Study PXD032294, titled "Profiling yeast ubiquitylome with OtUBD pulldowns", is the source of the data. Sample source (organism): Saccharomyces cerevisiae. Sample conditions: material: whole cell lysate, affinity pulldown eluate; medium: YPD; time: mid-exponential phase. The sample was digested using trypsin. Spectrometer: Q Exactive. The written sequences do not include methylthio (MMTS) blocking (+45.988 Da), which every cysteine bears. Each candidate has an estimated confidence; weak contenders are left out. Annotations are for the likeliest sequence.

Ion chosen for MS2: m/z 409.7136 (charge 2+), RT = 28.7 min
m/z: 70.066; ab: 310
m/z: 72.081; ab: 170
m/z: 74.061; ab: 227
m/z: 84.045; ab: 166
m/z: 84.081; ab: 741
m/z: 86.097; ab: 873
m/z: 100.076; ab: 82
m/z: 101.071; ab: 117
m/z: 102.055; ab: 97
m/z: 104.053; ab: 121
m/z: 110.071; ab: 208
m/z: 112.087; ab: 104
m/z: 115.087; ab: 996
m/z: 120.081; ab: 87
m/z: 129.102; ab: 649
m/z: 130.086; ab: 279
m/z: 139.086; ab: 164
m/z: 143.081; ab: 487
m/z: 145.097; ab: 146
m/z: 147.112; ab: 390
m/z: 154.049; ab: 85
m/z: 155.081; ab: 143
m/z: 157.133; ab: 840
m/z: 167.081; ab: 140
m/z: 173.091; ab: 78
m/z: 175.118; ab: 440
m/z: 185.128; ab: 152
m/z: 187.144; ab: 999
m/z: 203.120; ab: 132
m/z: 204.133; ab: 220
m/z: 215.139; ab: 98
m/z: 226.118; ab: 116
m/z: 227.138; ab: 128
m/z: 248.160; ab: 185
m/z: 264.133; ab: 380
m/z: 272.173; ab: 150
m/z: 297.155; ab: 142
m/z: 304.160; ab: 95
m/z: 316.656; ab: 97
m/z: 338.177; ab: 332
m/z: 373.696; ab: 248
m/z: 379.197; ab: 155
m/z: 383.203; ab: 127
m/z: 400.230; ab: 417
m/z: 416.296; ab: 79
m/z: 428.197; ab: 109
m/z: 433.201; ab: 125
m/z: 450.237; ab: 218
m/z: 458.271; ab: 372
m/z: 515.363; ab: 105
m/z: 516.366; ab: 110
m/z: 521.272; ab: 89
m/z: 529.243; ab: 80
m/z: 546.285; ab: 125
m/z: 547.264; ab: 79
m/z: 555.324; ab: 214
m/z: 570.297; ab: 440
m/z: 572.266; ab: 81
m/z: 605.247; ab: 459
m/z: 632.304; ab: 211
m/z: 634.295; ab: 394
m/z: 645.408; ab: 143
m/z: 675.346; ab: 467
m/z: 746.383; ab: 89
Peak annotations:
175.12 → y1 +R
400.23 → y3 +PQ
547.26 → y4 +M[Oxidation]
634.30 → y5 +S
185.13 → b2 +AI
383.20 → y3-NH3
570.30 → y5-CH4SO
157.13 → a2
70.07 → imm. P
84.05 → imm. Q-NH3
86.10 → imm. L/I
101.07 → imm. Q
104.05 → imm. M
112.09 → imm. R-NH3
Best hit: AISM[Oxidation]PQR (prob. 0.95)
Explained intensity: 28%
Bonds covered: 4 of 6
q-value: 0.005
Source protein: PH domain-containing protein YHR131C (YHR131C, P38835)
Position in protein: 509-515
Protein's organism: Saccharomyces cerevisiae
Measured neutral mass: 817.413 Da